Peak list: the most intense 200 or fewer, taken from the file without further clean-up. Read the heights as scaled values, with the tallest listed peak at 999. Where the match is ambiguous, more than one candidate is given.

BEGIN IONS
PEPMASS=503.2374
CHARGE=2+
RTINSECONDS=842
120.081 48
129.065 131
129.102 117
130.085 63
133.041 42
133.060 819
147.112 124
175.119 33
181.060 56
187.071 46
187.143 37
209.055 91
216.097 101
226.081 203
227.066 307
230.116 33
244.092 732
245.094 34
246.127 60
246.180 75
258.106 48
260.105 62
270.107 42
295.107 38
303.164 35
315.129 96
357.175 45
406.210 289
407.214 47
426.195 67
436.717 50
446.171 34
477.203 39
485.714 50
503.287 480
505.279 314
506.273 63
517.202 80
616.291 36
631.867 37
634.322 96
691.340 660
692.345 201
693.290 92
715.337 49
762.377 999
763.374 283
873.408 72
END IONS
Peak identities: 147.11: y1, 246.18: y2, 406.21: y3, 505.28: y4, 634.32: y5, 691.34: y6, 762.38: y7, 244.09: b2, 315.13: b3, 129.10: y1-H2O, 130.09: y1-NH3, 873.41: y8-NH3, 436.72: y8-H2O(2+), 226.08: b2-H2O, 227.07: b2-NH3, 216.10: a2, 129.07: internal AG, 187.07: internal GE, 258.11: internal AGE, 260.11: internal VC(cam), 357.18: internal AGEV, 446.17: internal GEVC(cam), 133.04: imm(C(cam)), 245.09: b2 isotope, 407.21: y3 isotope, 692.35: y6 isotope, 763.37: y7 isotope
Candidate sequences:
1. DQAGEVC(cam)VK: 99%
Modified residues: carbamidomethylation on C7 | Calculated monoisotopic mass: 1004.4597 Da | Precursor error: +0.5 ppm | Taxon: Caenorhabditis elegans

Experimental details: Species sampled: Caenorhabditis elegans. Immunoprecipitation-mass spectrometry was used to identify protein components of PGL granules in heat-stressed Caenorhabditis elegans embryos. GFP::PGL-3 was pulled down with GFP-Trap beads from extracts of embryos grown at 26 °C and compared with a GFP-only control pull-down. Sample conditions: material: embryos; treatment: heat stress (26 °C); extract: GFP-Trap immunoprecipitation. Enzyme: trypsin. Fragmentation by HCD; spectra measured on Orbitrap Exploris 480.